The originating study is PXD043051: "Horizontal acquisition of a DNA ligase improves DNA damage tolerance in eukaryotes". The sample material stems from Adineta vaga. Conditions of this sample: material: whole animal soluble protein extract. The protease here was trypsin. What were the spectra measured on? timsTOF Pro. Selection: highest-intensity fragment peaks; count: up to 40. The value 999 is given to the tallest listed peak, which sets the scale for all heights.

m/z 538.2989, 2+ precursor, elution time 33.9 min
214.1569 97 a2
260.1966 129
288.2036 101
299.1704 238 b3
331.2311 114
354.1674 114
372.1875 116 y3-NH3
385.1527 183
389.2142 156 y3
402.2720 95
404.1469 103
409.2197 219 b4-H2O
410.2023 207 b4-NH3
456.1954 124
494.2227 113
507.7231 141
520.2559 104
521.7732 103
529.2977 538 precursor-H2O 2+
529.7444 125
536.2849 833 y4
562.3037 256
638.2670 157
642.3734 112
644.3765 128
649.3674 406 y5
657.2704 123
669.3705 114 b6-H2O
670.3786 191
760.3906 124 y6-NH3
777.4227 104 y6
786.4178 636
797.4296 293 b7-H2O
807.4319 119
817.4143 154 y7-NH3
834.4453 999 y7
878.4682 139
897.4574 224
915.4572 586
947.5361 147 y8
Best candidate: QIGQLFQNK (almost certain)
PTMs: none | Monoisotopic mass: 1074.5822 Da | Share of listed intensity explained: 53% | Cleavages seen: 6 of 8 | Precursor neutral mass: 1074.583 Da